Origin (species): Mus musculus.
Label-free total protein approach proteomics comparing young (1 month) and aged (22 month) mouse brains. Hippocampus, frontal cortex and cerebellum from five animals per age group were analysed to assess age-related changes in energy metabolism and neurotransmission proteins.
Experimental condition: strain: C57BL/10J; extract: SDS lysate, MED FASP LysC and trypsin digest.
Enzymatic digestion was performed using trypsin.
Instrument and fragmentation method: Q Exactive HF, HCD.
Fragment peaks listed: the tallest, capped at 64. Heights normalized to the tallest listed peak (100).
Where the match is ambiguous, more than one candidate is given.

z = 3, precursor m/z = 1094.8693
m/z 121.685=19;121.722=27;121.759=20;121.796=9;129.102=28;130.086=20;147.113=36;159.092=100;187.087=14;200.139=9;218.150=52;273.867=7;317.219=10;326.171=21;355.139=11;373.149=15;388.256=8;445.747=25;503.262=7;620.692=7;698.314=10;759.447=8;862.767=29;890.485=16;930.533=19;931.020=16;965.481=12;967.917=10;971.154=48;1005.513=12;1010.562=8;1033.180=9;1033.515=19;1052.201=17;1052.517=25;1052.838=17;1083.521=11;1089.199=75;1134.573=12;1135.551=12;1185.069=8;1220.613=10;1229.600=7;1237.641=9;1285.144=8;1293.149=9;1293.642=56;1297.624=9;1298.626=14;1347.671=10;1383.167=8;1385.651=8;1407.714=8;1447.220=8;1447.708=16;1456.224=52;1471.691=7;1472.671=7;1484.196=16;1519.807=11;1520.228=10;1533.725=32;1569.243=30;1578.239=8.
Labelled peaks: y1 +K = 147.113; y2 +A = 218.150; y3 +V = 317.219; y4 +A = 388.256; y8 = 759.447; y9 +M = 890.485; y9^2 = 445.747; y10 +D = 1005.513; y10^2 = 503.262; y12 +YE = 1297.624; y14 +SS = 1471.691; y25^2 = 1293.149; b3 +EGW = 373.149; b6 +PLD = 698.314; y1-18 = 129.102; y1-17 = 130.086; y2-18 = 200.139; y28-17^2 = 1447.220; b3-18 = 355.139; precursor-17^3 = 1089.199; int. PLD = 326.171; W immonium = 159.092; y12 isotope = 1298.626
Candidate sequences:
1. EGWPLDIRVGLIGSCTNSSYEDMGRSAAVAK | 90%
Mods: none
Monoisotopic mass: 3281.5809 Da
Error: +1.6 ppm
Explained intensity: 43%
Bond coverage: 11 of 30
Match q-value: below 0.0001
Organism: Mus musculus
Measured neutral mass: 3281.586 Da